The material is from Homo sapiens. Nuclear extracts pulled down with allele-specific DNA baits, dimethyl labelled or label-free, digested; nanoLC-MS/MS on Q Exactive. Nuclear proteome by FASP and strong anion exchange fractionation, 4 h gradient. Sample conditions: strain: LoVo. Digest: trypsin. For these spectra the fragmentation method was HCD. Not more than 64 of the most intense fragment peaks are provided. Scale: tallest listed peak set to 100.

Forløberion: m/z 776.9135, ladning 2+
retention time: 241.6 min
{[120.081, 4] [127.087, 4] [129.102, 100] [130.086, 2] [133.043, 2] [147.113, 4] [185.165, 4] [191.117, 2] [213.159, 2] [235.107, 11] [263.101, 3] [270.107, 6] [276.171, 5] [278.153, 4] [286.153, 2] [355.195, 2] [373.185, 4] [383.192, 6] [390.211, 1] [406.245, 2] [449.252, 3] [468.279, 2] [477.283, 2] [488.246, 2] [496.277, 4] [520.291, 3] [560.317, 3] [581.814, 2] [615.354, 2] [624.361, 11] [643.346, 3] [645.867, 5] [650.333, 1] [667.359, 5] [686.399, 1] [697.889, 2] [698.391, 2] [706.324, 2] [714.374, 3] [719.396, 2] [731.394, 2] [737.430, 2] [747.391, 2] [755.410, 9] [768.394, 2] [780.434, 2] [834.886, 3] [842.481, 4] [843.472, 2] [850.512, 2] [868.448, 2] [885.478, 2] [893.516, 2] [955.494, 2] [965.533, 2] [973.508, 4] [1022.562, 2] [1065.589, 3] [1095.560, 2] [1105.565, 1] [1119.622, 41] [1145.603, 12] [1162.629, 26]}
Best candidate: (+43.01)-DFKPGDLIFAKMK
Confidence: about even, 60%
Could also be: DFKPGDLIFAK(+43.01)MK [less likely, 35%]
The doubt is over which residue is modified.
Interpreted peaks for the leading candidate: 120.081: imm F | 129.102: y1-H2O | 130.086: y1-NH3 | 147.113: y1 | 270.107: int PGD | 278.153: y2 | 383.192: int PGDL | 406.245: y3 | 477.283: y4 | 496.277: int PGDLI | 560.317: y10^2 | 615.354: y11-H2O^2 | 624.361: y5 | 643.346: int PGDLIF | 697.889: y12^2 | 698.391: y12^2 M+1 | 737.430: y6 | 768.394: parent-NH3^2 | 850.512: y7 | 965.533: y8 | 1022.562: y9 | 1119.622: y10